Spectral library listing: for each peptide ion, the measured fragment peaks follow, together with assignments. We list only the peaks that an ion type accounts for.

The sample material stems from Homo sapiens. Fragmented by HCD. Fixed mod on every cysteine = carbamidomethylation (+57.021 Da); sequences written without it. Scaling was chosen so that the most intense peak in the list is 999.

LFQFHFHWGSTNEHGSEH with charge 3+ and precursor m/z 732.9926
101.0709 255 imm(Q)
110.0714 649 imm(H)
120.0811 800 imm(F)
156.0772 818 y1
159.0922 345 imm(W)
233.1660 999 a2
261.1604 394 b2
276.1366 211 internal-FQ
285.1375 294 internal-FH
389.2194 311 b3
429.1742 387 y4
566.2307 414 y5
612.2444 156 y11-NH3^2
620.7521 209 y11^2
646.2809 189 y16^3
689.2833 232 y12^2
695.2956 407 y17^3
762.8155 259 y13^2
809.3192 167 y7
820.4195 151 b6
831.3474 470 y14^2
904.8814 546 y15^2
957.4779 293 b7
959.9026 175 y16-H2O^2
960.4003 648 y16-NH3^2
968.9116 505 y16^2
1042.4474 329 y17^2
1054.4238 550 y10
1240.4998 485 y11
1377.5642 212 y12
Estimated confidence: 99%

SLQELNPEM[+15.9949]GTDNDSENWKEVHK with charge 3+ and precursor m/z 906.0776
199.1075 222 internal-PE-CO
201.1237 542 b2
212.1034 259 internal-NP
227.1024 344 internal-PE
228.1342 205 internal-LN
230.1133 238 internal-QE-CO
237.1346 222 internal-VH
240.0978 109 internal-QE-H2O
242.1501 218 internal-LQ
258.1089 999 internal-QE
266.1624 465 y2-H2O
284.1717 736 y2
329.1826 479 b3
371.1927 520 internal-LQE
374.1398 317 internal-PEM[+15.9949]
383.2403 443 y3
440.2170 221 b4-H2O
458.2249 727 b4
494.2729 286 y4-H2O
512.2823 382 y4
640.3808 236 y5
647.2354 207 internal-PEM[+15.9949]GTD
826.4627 114 y6
903.3923 231 y15^2
984.4423 473 y17-CH4SO^2
1016.4412 575 y17^2
1156.5793 282 y9
1385.6355 274 y11
1658.7363 236 y14
Estimated confidence: 99%

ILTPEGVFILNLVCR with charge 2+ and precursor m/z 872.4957
175.1186 75 y1
199.1806 324 a2
227.1023 109 internal-PE
227.1752 425 b2
284.1245 129 internal-PEG
328.2228 86 b3
335.1493 76 y2
383.1945 130 internal-PEGV
434.2195 86 y3
661.3499 284 y5
708.8888 663 y12^2
759.4089 256 y13^2
774.4285 558 y6
887.5104 517 y7
1034.5798 999 y8
1133.6447 117 y9
1190.6782 407 y10
1416.7592 686 y12
Estimated confidence: 99%